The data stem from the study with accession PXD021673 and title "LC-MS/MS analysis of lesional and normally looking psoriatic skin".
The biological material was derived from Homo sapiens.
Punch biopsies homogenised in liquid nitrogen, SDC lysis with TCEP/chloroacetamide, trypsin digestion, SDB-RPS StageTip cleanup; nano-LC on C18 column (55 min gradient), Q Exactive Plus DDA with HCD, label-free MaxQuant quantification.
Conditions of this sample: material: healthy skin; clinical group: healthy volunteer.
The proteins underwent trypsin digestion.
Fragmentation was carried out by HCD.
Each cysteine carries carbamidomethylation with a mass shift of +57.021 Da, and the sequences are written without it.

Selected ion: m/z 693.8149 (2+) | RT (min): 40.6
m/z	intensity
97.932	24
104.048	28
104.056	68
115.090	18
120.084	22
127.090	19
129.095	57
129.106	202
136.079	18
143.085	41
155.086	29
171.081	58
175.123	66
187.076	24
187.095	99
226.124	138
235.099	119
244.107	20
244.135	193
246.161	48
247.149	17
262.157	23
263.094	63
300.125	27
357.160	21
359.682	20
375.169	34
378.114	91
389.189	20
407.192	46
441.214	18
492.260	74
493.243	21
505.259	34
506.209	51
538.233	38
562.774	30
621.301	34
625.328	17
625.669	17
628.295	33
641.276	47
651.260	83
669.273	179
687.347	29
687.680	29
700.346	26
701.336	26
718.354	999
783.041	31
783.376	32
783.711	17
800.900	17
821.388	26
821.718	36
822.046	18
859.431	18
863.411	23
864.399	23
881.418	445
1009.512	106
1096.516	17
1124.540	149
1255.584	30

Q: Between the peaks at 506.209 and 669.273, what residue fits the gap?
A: It works out to 163.064, which fits tyrosine (Y) (residue mass 163.063).

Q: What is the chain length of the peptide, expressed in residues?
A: It has 11 residues.

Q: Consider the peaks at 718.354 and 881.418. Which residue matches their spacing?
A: The step is 163.064; tyrosine (Y) has residue mass 163.063 and matches it.

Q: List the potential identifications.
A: MMDKYPEMVSR
ID confidence: 99%

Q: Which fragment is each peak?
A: 359.682 y6 2+, 375.169 internal MDK, 378.114 b3, 407.192 internal DKY, 441.214 y7 2+, 492.260 y4, 505.259 y8 2+, 506.209 b4, 538.233 internal MDKY, 562.774 y9 2+, 621.301 y5, 628.295 y10 2+, 641.276 a5, 651.260 b5-H2O, 669.273 b5, 700.346 y6-H2O, 718.354 y6, 863.411 y7-H2O, 864.399 y7-NH3, 881.418 y7, 1009.512 y8, 1124.540 y9, 1255.584 y10

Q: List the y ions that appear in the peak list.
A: y4, y5, y6, y7, y8, y9 and y10.